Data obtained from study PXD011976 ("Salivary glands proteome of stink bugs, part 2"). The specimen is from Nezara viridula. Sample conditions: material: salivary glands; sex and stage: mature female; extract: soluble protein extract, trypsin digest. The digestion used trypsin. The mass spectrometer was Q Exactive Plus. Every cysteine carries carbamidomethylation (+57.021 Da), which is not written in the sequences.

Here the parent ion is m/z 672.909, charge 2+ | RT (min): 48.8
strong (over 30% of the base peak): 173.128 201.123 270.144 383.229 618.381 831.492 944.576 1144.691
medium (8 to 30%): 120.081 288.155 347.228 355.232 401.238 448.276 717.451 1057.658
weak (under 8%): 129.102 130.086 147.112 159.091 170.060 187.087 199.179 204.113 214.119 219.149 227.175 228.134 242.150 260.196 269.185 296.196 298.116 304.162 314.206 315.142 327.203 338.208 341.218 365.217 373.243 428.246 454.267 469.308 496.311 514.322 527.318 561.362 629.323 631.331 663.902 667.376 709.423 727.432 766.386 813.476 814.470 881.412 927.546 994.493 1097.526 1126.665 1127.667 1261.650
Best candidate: SLSLINVGLTSLK - 99%
Molecular formula: C60H109N15O19
Theoretical neutral mass: 1343.8024 Da
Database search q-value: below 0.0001
Neutral mass: 1343.803 Da
Order not shown by the fragments: S1-L2
Fragment ions: {"129.102": "y1-H2O+", "130.086": "y1-NH3+", "147.112": "y1+", "173.128": "a2+", "199.179": "internal-LI-CO", "201.123": "b2+", "214.119": "internal-NV", "227.175": "internal-LI", "228.134": "internal-IN", "260.196": "y2+", "270.144": "b3-H2O+", "288.155": "b3+", "296.196": "internal-LSL-H2O", "314.206": "internal-LSL", "327.203": "internal-INV", "341.218": "internal-LIN", "347.228": "y3+", "373.243": "a4+", "383.229": "b4-H2O+", "401.238": "b4+", "428.246": "internal-SLIN", "448.276": "y4+", "496.311": "b5-H2O+", "514.322": "b5+", "561.362": "y5+", "618.381": "y6+", "663.902": "precursor-H2O++", "709.423": "b7-H2O+", "717.451": "y7+", "727.432": "b7+", "813.476": "y8-H2O+", "814.470": "y8-NH3+", "831.492": "y8+", "927.546": "y9-NH3+", "944.576": "y9+", "1057.658": "y10+", "1127.667": "y11-NH3+", "1144.691": "y11+"}
Probable co-eluting peptide: WQLIDTPGILDHPLDER (3+), giving y2+ 304.162, b2+ 315.142, y5+ 629.323, y6+ 766.386, y7+ 881.412, y8+ 994.493, y11+ 1261.650